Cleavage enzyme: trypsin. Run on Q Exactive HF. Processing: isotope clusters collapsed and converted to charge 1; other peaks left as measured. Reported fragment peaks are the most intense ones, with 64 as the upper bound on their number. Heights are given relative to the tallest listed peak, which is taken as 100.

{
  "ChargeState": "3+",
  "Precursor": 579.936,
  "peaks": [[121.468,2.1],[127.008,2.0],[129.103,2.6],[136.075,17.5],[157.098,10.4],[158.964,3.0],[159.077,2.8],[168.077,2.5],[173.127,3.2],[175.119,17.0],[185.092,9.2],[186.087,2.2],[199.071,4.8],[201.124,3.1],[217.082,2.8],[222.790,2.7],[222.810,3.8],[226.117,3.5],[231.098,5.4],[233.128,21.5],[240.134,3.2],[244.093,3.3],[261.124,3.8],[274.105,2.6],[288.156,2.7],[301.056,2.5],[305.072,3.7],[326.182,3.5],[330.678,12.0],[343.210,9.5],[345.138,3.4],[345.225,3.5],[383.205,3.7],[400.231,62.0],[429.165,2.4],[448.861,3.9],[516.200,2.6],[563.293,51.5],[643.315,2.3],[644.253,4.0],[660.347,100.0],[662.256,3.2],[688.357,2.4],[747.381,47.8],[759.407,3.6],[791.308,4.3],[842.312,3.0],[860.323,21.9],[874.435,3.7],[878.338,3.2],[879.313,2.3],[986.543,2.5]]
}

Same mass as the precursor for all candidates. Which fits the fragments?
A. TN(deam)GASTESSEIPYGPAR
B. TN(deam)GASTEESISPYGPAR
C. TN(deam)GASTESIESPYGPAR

(B)
Matched fragment ions of the b and y series: 10 for A, 13 for B and 11 for C.

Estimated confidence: very high
Peak labels: 660.347 (y6) | 400.231 (y4) | 563.293 (y5) | 747.381 (y7) | 860.323 (b9-H2O) | 233.128 (int. PY-CO) | 136.075 (Imm-Y) | 175.119 (y1) | 330.678 (y6++) | 157.098 (int. SP-CO) | 343.210 (y3) | 185.092 (int. SP) | 231.098 (int. TE) | 199.071 (b2-H2O) | 791.308 (b8) | 644.253 (b7-H2O) | 261.124 (int. PY) | 383.205 (y4-NH3) | 226.117 (int. GPA) | 326.182 (y3-NH3) | 345.138 (b4) | 244.093 (int. N(deam)GA) | 173.127 (int. SI-CO) | 878.338 (b9) | 662.256 (b7) | 201.124 (int. SI) | 217.082 (b2) | 159.077 (int. AS) | 288.156 (int. SIS) | 516.200 (b6-NH3) | 274.105 (b3) | 643.315 (y6-NH3)